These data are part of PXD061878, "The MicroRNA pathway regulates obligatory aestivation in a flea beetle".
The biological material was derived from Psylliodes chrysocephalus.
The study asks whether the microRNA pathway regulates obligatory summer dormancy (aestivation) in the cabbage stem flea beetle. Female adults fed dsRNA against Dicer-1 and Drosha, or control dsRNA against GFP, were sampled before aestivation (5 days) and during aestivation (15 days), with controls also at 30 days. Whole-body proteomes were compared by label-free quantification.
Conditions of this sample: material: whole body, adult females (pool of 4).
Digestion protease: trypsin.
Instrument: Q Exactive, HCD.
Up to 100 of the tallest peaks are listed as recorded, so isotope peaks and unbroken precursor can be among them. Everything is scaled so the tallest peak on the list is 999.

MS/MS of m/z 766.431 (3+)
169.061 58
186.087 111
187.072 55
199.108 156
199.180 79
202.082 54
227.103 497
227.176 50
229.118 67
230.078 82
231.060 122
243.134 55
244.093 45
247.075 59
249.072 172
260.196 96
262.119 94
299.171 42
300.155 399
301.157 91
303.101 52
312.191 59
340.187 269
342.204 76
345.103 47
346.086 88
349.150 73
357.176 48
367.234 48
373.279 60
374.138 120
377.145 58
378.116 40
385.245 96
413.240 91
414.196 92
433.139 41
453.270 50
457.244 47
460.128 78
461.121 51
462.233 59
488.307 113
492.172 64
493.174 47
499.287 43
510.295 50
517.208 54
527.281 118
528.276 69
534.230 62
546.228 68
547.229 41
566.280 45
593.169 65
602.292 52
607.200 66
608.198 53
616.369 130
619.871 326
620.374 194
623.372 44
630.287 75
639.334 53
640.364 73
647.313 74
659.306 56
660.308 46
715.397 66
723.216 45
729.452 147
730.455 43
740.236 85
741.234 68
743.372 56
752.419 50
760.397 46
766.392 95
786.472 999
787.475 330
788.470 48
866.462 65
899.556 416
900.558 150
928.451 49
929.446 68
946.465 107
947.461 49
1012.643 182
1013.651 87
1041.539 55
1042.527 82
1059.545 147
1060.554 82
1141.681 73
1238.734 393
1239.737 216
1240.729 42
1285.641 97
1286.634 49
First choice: GQSNFILEGLPEILGLQDILK, 99%
Mods: none
Calculated mass: 2296.2678 Da
Explained intensity: 73%
Cleavages seen: 15 of 20
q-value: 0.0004
Protein match: Uncharacterized protein (PSYICH_LOCUS2839, A0A9P0CM61)
Residues: 171-191
Species: Psylliodes chrysocephalus
Neutral mass: 2296.271 Da
Peak annotations:
b2-17 169.061
b2 186.087
internal EG 187.072
internal PE-28 199.108
internal IL-28 199.180
internal SN 202.082
internal PE 227.103
internal IL 227.176
internal DI 229.118
internal LE 243.134
internal QD 244.093
y2 260.196
internal NF 262.119
internal GLQ 299.171
internal LEG 300.155
internal LEG M+1 301.157
internal LPE 340.187
internal DIL 342.204
internal SNF 349.150
internal LQD 357.176
y3 373.279
internal ILEG 413.240
internal GLQD 414.196
internal LPEI 453.270
internal SNFI 462.233
y4 488.307
internal PEILG 510.295
b5-17 517.208
b5 534.230
y5 616.369
y11(2+) 619.871
y11(2+) M+1 620.374
internal PEILGL 623.372
b6-17 630.287
b6 647.313
y6 729.452
y6 M+1 730.455
b7-17 743.372
b7 760.397
y7 786.472
y7 M+1 787.475
y8 899.556
y8 M+1 900.558
b9-18 928.451
b9 946.465
b9 M+1 947.461
y9 1012.643
y9 M+1 1013.651
b10-18 1041.539
b10-17 1042.527
b10 1059.545
b10 M+1 1060.554
y10 1141.681
y11 1238.734
y11 M+1 1239.737
b12 1285.641
b12 M+1 1286.634